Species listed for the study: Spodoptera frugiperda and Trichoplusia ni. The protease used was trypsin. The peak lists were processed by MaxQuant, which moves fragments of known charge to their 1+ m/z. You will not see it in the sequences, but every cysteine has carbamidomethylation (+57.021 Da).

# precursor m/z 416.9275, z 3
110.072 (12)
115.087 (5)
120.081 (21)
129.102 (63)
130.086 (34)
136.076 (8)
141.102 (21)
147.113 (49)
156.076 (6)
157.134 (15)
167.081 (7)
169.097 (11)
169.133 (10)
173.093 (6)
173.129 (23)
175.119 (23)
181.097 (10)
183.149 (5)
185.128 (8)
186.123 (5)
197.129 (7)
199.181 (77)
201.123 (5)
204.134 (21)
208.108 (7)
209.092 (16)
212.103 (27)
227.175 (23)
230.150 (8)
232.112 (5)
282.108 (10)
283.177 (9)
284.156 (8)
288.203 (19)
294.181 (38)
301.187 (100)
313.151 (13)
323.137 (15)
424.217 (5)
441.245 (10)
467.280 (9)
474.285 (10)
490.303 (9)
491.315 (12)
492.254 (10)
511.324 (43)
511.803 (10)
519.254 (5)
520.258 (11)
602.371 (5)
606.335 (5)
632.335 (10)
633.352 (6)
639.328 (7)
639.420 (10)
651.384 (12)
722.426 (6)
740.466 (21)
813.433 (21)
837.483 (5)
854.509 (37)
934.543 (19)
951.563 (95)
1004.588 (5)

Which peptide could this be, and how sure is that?
LLAPNTKPLPGK
How sure: 0.99
Could also be: n/a

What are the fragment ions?
y(1)-H2O+: 129.102
y(1)-NH3+: 130.086
int AP-CO: 141.102
y(1)+: 147.113
int LA-CO: 157.134
int AP: 169.097
int LA: 185.128
y(2)-H2O+: 186.123
a(2)+: 199.181
y(2)+: 204.134
int PN: 212.103
b(2)+: 227.175
int TK: 230.150
y(3)-H2O+: 283.177
y(3)+: 301.187
int PNT: 313.151
int PNTK: 441.245
y(9)-H2O++: 467.280
y(5)+: 511.324
y(10)++: 511.803
y(6)+: 639.420
int PNTKPL: 651.384
y(7)+: 740.466
y(8)-NH3+: 837.483
y(8)+: 854.509
y(9)-NH3+: 934.543
y(9)+: 951.563
y(10)-H2O+: 1004.588